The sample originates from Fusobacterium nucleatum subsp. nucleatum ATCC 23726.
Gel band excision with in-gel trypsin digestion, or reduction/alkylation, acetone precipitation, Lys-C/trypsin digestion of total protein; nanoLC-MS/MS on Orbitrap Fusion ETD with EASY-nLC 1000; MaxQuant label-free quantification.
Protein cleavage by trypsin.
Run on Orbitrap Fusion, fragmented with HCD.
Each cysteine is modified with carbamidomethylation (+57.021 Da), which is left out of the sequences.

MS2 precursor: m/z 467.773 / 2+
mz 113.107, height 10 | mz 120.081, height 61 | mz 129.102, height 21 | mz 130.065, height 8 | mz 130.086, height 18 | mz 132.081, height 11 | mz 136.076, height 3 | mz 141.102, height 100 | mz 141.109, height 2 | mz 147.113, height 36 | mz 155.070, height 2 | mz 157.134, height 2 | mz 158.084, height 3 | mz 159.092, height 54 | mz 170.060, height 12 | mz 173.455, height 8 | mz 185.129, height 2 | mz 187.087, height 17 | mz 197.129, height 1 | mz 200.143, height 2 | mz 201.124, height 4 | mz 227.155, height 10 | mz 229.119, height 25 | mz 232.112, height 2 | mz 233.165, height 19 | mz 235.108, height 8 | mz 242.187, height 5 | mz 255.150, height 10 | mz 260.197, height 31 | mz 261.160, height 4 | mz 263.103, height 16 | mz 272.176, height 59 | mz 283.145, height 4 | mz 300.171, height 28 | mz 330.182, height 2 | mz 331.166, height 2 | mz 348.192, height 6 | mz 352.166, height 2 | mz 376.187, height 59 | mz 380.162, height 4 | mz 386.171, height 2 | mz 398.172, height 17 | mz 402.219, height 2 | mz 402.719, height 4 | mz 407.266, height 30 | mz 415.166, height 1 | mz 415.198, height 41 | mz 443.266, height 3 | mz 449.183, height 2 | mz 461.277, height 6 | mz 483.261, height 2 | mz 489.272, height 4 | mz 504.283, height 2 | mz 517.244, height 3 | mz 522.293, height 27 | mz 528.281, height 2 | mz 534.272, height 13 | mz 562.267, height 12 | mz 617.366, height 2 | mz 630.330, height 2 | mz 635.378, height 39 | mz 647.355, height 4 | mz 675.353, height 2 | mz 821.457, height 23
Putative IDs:
1) IWLDFIK | very strong
Mods: none | Theoretical neutral mass: 933.5324 Da | Explained intensity: 69% | Bonds covered: 6 of 6 | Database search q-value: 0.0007 | Protein match: Disulfide isomerase (HMPREF0397_0026, D5R9Z1) | Protein's organism: Fusobacterium nucleatum | Order not shown by the fragments: none
Peak assignments:
ion	m/z
imm F	120.081
y1-18	129.102
y1-17	130.086
y1	147.113
imm W	159.092
internal LD-28	201.124
internal LD	229.119
internal FI-28	233.165
internal DF-28	235.108
y2-18	242.187
y2	260.197
internal FI	261.160
internal DF	263.103
a2	272.176
b2	300.171
internal LDF	376.187
y6-17^2	402.719
y3	407.266
internal WLD	415.198
internal LDFI	489.272
y4-18	504.283
y4	522.293
b4	528.281
internal WLDF	562.267
y5-18	617.366
y5	635.378
a5	647.355
b5	675.353
y6	821.457